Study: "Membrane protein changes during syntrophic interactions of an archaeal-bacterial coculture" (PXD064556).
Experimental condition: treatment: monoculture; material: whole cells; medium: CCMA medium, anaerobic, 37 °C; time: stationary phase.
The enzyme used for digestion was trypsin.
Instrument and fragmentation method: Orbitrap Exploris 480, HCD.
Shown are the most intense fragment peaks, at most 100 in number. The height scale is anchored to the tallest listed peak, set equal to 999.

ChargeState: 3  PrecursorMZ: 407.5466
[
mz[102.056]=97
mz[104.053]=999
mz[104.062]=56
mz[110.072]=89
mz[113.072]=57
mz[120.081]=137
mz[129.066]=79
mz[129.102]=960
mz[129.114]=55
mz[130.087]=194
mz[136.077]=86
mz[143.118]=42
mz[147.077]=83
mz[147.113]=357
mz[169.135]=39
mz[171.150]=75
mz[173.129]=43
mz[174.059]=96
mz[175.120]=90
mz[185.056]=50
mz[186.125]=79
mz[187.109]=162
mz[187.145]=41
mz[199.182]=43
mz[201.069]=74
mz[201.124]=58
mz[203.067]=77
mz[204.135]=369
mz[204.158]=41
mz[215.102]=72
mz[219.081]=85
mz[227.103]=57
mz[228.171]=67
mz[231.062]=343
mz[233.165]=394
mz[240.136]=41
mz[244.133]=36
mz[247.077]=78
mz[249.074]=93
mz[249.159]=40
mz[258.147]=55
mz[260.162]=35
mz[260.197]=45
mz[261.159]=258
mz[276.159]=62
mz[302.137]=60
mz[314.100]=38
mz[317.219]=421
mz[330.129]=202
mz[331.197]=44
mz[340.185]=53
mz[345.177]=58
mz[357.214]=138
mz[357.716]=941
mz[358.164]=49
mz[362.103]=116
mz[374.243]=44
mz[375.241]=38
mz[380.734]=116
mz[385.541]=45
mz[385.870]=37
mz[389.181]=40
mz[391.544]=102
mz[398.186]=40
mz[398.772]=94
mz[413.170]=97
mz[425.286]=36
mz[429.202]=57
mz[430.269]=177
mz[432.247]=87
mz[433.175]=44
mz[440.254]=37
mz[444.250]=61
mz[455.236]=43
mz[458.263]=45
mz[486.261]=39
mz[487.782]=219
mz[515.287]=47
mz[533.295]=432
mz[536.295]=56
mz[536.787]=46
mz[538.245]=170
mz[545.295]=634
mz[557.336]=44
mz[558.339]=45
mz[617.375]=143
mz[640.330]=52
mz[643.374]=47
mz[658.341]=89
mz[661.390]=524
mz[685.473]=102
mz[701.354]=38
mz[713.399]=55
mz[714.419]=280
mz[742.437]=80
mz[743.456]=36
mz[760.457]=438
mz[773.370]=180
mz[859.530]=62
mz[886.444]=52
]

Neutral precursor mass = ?
1219.618 Da, the result of (m/z minus 1.00728) times 3.

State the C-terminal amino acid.
That is lysine (K).

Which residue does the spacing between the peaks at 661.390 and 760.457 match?
Taking the difference yields 99.067, in agreement with valine (V), residue mass 99.068.

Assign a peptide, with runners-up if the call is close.
MDDVVKTDIGK (99%)

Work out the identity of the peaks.
104.053 imm. M; 129.102 y1-18; 130.087 y1-17; 147.113 y1; 186.125 y2-18; 187.109 y2-17; 203.067 DD-28 internal; 204.135 y2; 215.102 DV internal; 219.081 a2; 228.171 VK internal; 231.062 DD internal; 247.077 b2; 258.147 y5-18^2; 317.219 y3; 330.129 DDV internal; 331.197 y6^2; 345.177 KTD internal; 362.103 b3; 380.734 y7^2; 429.202 DDVV internal; 430.269 y8^2; 432.247 y4; 444.250 VKTD internal; 458.263 KTDI internal; 487.782 y9^2; 515.287 y5-18; 533.295 y5; 536.295 y10-18^2; 545.295 y10^2; 643.374 y6-18; 661.390 y6; 760.457 y7; 859.530 y8